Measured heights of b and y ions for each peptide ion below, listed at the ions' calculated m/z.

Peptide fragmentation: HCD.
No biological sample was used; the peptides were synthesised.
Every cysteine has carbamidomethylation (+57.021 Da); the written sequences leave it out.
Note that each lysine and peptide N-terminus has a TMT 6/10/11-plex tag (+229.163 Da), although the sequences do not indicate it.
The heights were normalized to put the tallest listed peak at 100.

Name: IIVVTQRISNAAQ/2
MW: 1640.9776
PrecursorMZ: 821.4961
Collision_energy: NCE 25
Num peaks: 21
147.076 12 y1
218.114 9 y2
289.151 7 y3
343.254 59 b1
456.338 37 b2
520.345 9 b7++
555.407 27 b3
576.887 4 b8++
654.475 15 b4
677.424 13 b10++
712.943 30 b11++
748.462 100 b12++
755.523 9 b5
759.411 6 y7
887.469 9 y8
988.517 15 y9
1087.585 20 y10
1152.767 5 b8
1186.654 28 y11
1299.738 33 y12
1495.916 6 b12

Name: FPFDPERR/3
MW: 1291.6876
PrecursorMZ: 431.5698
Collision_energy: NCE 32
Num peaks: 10
166.114 9 y2++
175.119 6 y1
279.161 100 y4++
331.220 2 y2
377.239 19 b1
458.735 3 y7++
460.263 1 y3
557.315 2 y4
621.360 3 b3
736.387 24 b4

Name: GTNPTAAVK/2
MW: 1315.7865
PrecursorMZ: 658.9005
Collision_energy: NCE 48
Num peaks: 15
287.192 49 b1
376.276 84 y1
388.239 52 b2
475.344 35 y2
502.282 100 b3
546.381 27 y3
599.335 10 b4
617.418 20 y4
700.383 25 b5
718.466 7 y5
771.420 27 b6
815.519 17 y6
842.457 15 b7
929.562 1 y7
941.525 4 b8

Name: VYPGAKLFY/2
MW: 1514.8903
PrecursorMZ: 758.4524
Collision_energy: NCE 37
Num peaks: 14
329.150 2 y2
329.239 67 b1
492.302 54 b2
512.805 5 y7++
537.839 20 b6++
589.355 2 b3
594.381 22 b7++
667.915 18 b8++
717.413 8 b5
799.492 12 y4
870.529 9 y5
927.550 13 y6
1024.603 100 y7
1187.666 41 y8